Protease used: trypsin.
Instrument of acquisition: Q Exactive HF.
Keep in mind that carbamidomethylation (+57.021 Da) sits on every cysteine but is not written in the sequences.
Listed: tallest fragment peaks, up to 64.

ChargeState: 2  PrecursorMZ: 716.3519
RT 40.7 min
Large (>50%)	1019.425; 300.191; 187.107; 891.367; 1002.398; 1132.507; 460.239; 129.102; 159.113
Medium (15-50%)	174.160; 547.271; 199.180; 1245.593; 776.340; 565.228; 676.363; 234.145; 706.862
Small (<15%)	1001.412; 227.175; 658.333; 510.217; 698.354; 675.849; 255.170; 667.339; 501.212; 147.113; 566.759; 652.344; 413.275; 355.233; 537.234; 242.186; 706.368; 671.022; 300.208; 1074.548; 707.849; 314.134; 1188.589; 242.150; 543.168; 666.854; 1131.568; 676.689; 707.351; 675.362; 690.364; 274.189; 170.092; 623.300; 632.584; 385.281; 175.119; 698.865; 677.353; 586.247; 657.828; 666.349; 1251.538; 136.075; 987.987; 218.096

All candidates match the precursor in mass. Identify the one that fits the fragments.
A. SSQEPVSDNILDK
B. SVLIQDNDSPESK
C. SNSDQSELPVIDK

Answer: B
The matched b and y ions number 1 for A, 15 for B and 1 for C.

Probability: 99%
Ion assignments: y1 (147.113); y2 (234.145); y4 (460.239); y5 (547.271); y7 (776.340); y8 (891.367); y9 (1019.425); y9++ (510.217); y10 (1132.507); y10++ (566.759); y11 (1245.593); y11++ (623.300); b2 (187.107); b3 (300.191); b4 (413.275); y1-H2O (129.102); y9-H2O (1001.412); y9-NH3 (1002.398); y9-H2O++ (501.212); a2 (159.113); a4 (385.281); p-H2O++ (707.351); LI-CO internal (199.180); LI internal (227.175); IQ internal (242.150); SPE internal (314.134); LIQ internal (355.233); p-H2O++ 13C (707.849)